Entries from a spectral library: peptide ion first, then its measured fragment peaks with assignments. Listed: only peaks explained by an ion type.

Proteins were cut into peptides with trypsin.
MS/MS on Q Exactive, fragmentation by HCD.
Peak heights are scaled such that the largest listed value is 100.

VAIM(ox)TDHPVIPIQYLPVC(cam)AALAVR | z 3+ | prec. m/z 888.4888
#1 183.149	12 int(IP-CO)
#2 197.128	7 int(PV)
#3 211.144	12 int(IP)
#4 264.134	3 int(QY-CO)
#5 292.129	4 int(QY)
#6 339.203	36 int(PIQ)
#7 345.224	3 y3
#8 405.213	3 int(IQY)
#9 478.772	12 y9 2+
#10 499.231	3 int(PVC(cam)AA)
#11 502.267	6 int(PIQY)
#12 529.345	3 y5
#13 547.290	5 b10 2+
#14 595.817	6 b11 2+
#15 600.383	5 y6
#16 652.362	3 b12 2+
#17 716.386	7 b13 2+
#18 760.414	12 y7
#19 784.367	6 b7
#20 797.917	5 b14 2+
#21 859.484	5 y8
#22 956.535	100 y9
#23 980.486	6 b9
#24 1029.571	5 b10-CH4SO
#25 1065.578	3 a10
#26 1069.621	9 y10
#27 1093.572	39 b10
#28 1232.682	13 y11
#29 1303.711	12 b12
#30 1360.740	5 y12
#31 1431.766	7 b13
#32 1432.767	8 b13 M+1
#33 1707.914	4 b15
#34 1708.912	5 b15 M+1
Probability: 99%

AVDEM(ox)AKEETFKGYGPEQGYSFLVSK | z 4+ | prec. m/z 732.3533
#1 207.113	10 int(SF-CO)
#2 216.134	13 y2-H2O
#3 221.092	9 int(GY)
#4 227.103	15 int(PE)
#5 234.145	79 y2
#6 235.108	16 int(SF)
#7 245.077	13 int(DE)
#8 284.124	12 int(GPE)
#9 286.140	16 b3
#10 333.213	48 y3
#11 348.192	23 int(SFL)
#12 355.161	12 int(PEQ)
#13 392.112	22 int(DEM(ox))
#14 406.209	15 int(KGYG)
#15 412.183	9 int(GPEQ)
#16 446.298	30 y4
#17 463.150	11 int(DEM(ox)A)
#18 505.769	23 y9-H2O 2+
#19 593.367	27 y5
#20 633.258	9 b6
#21 680.398	81 y6
#22 695.315	10 b19 3+
#23 836.879	20 b15 2+
#24 843.461	33 y7
#25 900.483	100 y8
#26 919.430	15 y24 3+
#27 949.927	17 b17 2+
#28 1011.517	19 y9-NH3
#29 1019.431	9 b9
#30 1028.543	20 y9
#31 1120.484	8 b10
#32 1267.555	15 b11
Probability: 99%

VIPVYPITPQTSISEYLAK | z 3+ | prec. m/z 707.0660
#1 147.113	29 y1
#2 185.165	100 a2
#3 201.123	36 y2-NH3
#4 213.160	39 b2
#5 218.150	35 y2
#6 294.181	21 int(PIT-H2O)
#7 312.156	22 int(ISE-H2O)
#8 312.192	47 int(PIT)
#9 327.167	32 int(TPQ)
#10 330.165	20 int(ISE)
#11 331.234	20 y3
#12 360.192	88 int(PVY)
#13 380.146	18 int(SEY)
#14 457.246	41 int(PVYP)
#15 494.297	21 y4
#16 570.330	31 int(PVYPI)
#17 609.822	30 y11-H2O 2+
#18 618.827	46 y11 2+
#19 619.329	47 y11 2+ M+1
#20 671.377	68 int(PVYPIT)
#21 710.372	76 y6
#22 823.455	29 y7
#23 910.489	50 y8
#24 1011.537	74 y9
#25 1236.650	38 y11
#26 1547.844	23 y14
Probability: 99%

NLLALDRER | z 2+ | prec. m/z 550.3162
#1 84.045	7 E-H2O immonium
#2 86.097	100 L/I immonium
#3 88.040	12 D immonium
#4 102.055	7 E immonium
#5 112.087	11 R-NH3 immonium
#6 157.133	10 int(LA-CO)
#7 175.119	46 y1
#8 185.128	7 int(LA)
#9 200.139	77 a2
#10 228.134	43 b2
#11 304.161	7 y2
#12 341.218	20 b3
#13 436.751	9 y7 2+
#14 460.263	20 y3
#15 493.294	7 y8 2+
#16 541.801	18 p-NH3 2+
#17 671.346	7 y5-NH3
#18 742.384	19 y6-NH3
#19 759.409	9 y6
#20 855.469	18 y7-NH3
#21 872.495	9 y7
#22 925.510	6 b8
Probability: 99%